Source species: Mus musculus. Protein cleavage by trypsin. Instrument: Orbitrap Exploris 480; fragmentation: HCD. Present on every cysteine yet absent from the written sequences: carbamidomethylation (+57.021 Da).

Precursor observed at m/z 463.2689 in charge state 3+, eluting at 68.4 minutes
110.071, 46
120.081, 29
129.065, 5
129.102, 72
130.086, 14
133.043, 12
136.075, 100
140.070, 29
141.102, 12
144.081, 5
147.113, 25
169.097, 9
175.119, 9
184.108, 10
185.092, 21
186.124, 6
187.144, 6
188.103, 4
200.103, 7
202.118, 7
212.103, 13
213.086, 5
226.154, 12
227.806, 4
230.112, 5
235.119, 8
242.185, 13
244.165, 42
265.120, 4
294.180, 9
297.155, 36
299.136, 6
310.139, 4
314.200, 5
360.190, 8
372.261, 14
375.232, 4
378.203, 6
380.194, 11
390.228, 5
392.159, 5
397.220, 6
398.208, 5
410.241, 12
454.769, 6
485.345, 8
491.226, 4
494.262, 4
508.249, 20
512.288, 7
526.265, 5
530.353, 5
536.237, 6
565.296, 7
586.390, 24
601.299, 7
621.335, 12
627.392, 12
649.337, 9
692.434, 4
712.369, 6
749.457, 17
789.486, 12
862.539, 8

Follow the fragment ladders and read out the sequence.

For precursor m/z 463.2689 and charge 3+: neutral mass 1386.785 Da.

y ladder as read from the C-terminus, with water plus a proton (19.018) as the base:
y1 147.113: +128.095 = K
y2 244.165: +97.052 = P
y3 372.261: +128.096 = K
y4 485.345: +113.084 = L/I
y5 586.390: +101.045 = T
y6 749.457: +163.067 = Y
y7 862.539: +113.082 = L/I
Remaining mass between the last y ion and MH+: 525.25 = a gap (residues unknown)

b series (read from the N-terminus; start 1.007, a proton):
b2 230.112: +229.105 = a gap (could be Q + T, in either order)
b4 398.208: +168.096 = a gap (could be A + P, in either order)
b5 526.265: +128.057 = Q

That gives (229.105 Da)(168.096 Da)QLYTLKPK; these steps do not settle the rest. Mass does not tell L from I, so L stands for either.

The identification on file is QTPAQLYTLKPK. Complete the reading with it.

229.105 Da is QT, whose residues add up to 229.106.
168.096 Da is PA, whose residues add up to 168.090.
The peptide's calculated mass is 1386.787 Da.

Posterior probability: 0.99
Assigned peaks: {"imm. Y": 136.075, "y1-H2O": 129.102, "y2": 244.165, "internal PAQ": 297.155, "y1": 147.113, "y5": 586.390, "b5-H2O": 508.249, "y6": 749.457, "y1-NH3": 130.086, "y3": 372.261, "b2-H2O": 212.103, "internal LK": 242.185, "internal PA-CO": 141.102, "y2-H2O": 226.154, "b6-H2O": 621.335, "internal PAQL": 410.241, "b4-H2O": 380.194, "internal PA": 169.097, "y4": 485.345, "y7": 862.539, "internal LYT-H2O": 360.190, "a2": 202.118, "internal AQ": 200.103, "internal LYT": 378.203, "b2": 230.112, "b5": 526.265, "b4": 398.208, "b2-NH3": 213.086, "y6^2+": 375.232, "internal YT": 265.120, "b3-NH3": 310.139}